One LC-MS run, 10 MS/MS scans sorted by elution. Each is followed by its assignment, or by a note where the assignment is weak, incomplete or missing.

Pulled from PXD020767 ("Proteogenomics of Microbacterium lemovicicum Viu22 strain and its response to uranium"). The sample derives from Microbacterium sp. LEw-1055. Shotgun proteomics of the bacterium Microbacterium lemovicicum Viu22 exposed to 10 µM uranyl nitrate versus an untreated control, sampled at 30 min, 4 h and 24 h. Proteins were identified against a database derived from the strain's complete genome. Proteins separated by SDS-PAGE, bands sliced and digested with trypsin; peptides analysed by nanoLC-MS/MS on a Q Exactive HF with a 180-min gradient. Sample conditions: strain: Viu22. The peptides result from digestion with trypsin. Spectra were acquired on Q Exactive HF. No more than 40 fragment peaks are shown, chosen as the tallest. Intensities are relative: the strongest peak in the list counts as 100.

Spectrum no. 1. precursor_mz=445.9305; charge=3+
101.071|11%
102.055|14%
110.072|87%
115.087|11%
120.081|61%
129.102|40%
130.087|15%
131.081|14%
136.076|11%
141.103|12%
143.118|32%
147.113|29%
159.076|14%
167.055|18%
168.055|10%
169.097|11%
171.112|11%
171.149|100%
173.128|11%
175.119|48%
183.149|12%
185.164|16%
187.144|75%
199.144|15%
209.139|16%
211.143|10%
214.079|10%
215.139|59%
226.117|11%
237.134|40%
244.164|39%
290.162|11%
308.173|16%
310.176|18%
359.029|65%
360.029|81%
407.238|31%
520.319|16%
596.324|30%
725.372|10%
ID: HVAVLLTGNVSPK via the M+1 peak, probability 95%
Bonds covered: 6 of 12
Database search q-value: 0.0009
Neutral mass: 1334.770 Da (M+1 peak)
Order not fixed by the main ion series: H1-V2, L6-S11
Ion assignments: 147.11 [y1 +K]; 244.16 [y2 +P]; 237.13 [b2 +HV]; 308.17 [b3 +A]; 407.24 [b4 +V]; 520.32 [b5 +L]; 129.10 [y1-H2O]; 130.09 [y1-NH3]; 290.16 [b3-H2O]; 209.14 [a2]; 110.07 [H immonium]

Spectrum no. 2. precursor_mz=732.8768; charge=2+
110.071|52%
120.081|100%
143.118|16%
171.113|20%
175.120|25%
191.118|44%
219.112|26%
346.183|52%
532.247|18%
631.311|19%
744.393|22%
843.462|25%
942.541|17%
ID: FASSEVVLVADGNR via the M+1 peak, probability 99%
Bonds covered: 8 of 13
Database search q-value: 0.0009
Neutral mass: 1463.739 Da (M+1 peak)
Order not fixed by the main ion series: F1-A2, S3-E5, A10-D11, G12-N13
Ion assignments: 175.12 [y1 +R]; 346.18 [y3 +GN]; 532.25 [y5 +AD]; 631.31 [y6 +V]; 744.39 [y7 +L]; 843.46 [y8 +V]; 942.54 [y9 +V]; 219.11 [b2 +FA]; 191.12 [a2]; 143.12 [int. VA-CO]; 171.11 [int. VA]; 120.08 [F immonium]

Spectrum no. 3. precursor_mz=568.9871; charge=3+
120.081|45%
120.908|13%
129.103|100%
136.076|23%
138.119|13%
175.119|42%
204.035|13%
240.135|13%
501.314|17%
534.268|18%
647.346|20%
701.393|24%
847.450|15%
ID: FRTELVEKAEALAAR via the M+1 peak, probability 90%
Bonds covered: 5 of 14
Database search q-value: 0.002
Neutral mass: 1703.939 Da (M+1 peak)
Order not fixed by the main ion series: F1-E4, V6-K8, A9-E10, A11-A14
Ion assignments: 175.12 [y1 +R]; 501.31 [y5]; 701.39 [y7 +AE]; 534.27 [b4]; 647.35 [b5 +L]; 120.08 [F immonium]

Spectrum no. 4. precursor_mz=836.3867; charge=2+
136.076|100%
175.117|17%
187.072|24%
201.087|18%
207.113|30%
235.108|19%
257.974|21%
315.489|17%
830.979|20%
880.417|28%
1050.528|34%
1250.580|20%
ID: AYGEAEGIDATEFAAR via the M+1 peak, probability 90%
Bonds covered: 5 of 15
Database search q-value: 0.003
Neutral mass: 1670.759 Da (M+1 peak)
Order not fixed by the main ion series: A1-Y2, G3-E4, A5-E6, G7-I8, D9-A15
Ion assignments: 175.12 [y1 +R]; 880.42 [y8]; 1050.53 [y10 +GI]; 1250.58 [y12 +AE]; 235.11 [b2 +AY]; 207.11 [a2]; 187.07 [int. GE]; 201.09 [int. EA]; 136.08 [Y immonium]

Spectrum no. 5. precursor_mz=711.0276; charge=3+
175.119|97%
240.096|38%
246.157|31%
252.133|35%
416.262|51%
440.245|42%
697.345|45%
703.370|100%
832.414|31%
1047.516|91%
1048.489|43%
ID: EQPTAAVISSVSQETADAVAR via the M+1 peak, probability 90%
Bonds covered: 7 of 20
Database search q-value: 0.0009
Neutral mass: 2130.061 Da (M+1 peak)
Order not fixed by the main ion series: E1-V7, I8-V11, S12-Q13, T15-D17, A18-V19
Ion assignments: 175.12 [y1 +R]; 246.16 [y2 +A]; 416.26 [y4 +AV]; 703.37 [y7 +TAD]; 832.41 [y8 +E]; 1047.52 [y10 +SQ]; 697.35 [b7]; 240.10 [b2-H2O]

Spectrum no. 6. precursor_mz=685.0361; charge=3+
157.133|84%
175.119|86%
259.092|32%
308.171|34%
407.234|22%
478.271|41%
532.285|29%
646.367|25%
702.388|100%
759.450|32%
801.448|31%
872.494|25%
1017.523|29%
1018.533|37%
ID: AVHVAPAIEEYAVGLANATR via the M+1 peak, probability 99%
Bonds covered: 10 of 19
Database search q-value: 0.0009
Neutral mass: 2052.086 Da (M+1 peak)
Order not fixed by the main ion series: A1-H3, P6-A7, E9-Y11, G14-L15, A16-T19
Ion assignments: 175.12 [y1 +R]; 532.29 [y5]; 702.39 [y7 +GL]; 801.45 [y8 +V]; 872.49 [y9 +A]; 308.17 [b3 +AVH]; 407.23 [b4 +V]; 478.27 [b5 +A]; 646.37 [b7 +PA]; 759.45 [b8 +I]; 1018.53 [y10-NH3]; 259.09 [int. EE]

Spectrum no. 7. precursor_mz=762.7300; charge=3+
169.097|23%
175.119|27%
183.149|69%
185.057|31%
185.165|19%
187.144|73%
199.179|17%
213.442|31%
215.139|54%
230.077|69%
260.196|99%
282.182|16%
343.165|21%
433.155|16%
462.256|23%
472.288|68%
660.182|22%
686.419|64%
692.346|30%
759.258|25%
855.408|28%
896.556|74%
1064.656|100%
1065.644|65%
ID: TLETTDMTDAAAPAPITLPISR via the M+1 peak, probability 90%
Bonds covered: 6 of 21
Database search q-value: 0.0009
Neutral mass: 2285.168 Da (M+1 peak)
Order not fixed by the main ion series: T1-L2, E3-A12, P13-A14, P15-I16, T17-L18, P19-S21
Ion assignments: 175.12 [y1 +R]; 472.29 [y4 +PIS]; 686.42 [y6 +TL]; 896.56 [y8 +PI]; 1064.66 [y10 +PA]; 215.14 [b2 +TL]; 187.14 [a2]; 169.10 [int. AP]; 282.18 [int. API]

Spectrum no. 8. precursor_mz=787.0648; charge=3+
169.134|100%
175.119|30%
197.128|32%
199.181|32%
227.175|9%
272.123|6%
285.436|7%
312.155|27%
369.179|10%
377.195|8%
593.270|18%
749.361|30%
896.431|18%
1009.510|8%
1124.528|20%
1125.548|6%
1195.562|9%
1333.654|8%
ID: LLPVDGISSGSHADLFGVSEAMR via the M+1 peak, probability 90%
Bonds covered: 9 of 22
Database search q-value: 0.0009
Neutral mass: 2358.173 Da (M+1 peak)
Order not fixed by the main ion series: P3-H12, G17-V18, S19-E20, A21-M22
Ion assignments: 175.12 [y1 +R]; 377.20 [y3 +AM]; 593.27 [y5 +SE]; 749.36 [y7 +GV]; 896.43 [y8 +F]; 1009.51 [y9 +L]; 1124.53 [y10 +D]; 1195.56 [y11 +A]; 227.18 [b2 +LL]; 199.18 [a2]; 169.13 [int. PV-CO]; 197.13 [int. PV]; 272.12 [int. VDG]; 312.16 [int. PVD]; 369.18 [int. PVDG]

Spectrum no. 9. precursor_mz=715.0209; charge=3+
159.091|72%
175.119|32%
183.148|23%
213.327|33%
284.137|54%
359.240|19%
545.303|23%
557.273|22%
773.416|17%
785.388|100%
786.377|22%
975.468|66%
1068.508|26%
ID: VRDADLDPWVSDLDADALR via the M+1 peak, probability 90%
Bonds covered: 8 of 18
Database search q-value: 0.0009
Neutral mass: 2142.041 Da (M+1 peak)
Order not fixed by the main ion series: V1-D5, L6-D7, P8-W9, S11-D12, L13-D14, A15-D16, A17-L18
Ion assignments: 175.12 [y1 +R]; 359.24 [y3 +AL]; 545.30 [y5 +AD]; 773.42 [y7 +LD]; 975.47 [y9 +SD]; 557.27 [b5]; 785.39 [b7 +LD]; 1068.51 [b9 +PW]; 284.14 [int. PW]; 159.09 [W immonium]

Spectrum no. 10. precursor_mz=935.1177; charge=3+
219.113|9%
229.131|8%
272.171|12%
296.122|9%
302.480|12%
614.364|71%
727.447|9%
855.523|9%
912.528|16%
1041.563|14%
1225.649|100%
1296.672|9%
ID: YTADTGFFAEFAGGAAPSEGQLPASLAR via the M+1 peak, probability 60%
Neutral mass: 2802.331 Da (M+1 peak)
Ion assignments: 614.36 [y6]; 727.45 [y7 +L]; 912.53 [y9 +GQ]; 1041.56 [y10 +E]; 1225.65 [y12 +PS]; 1296.67 [y13 +A]; 229.13 [y2-NH3]; 219.11 [int. FA]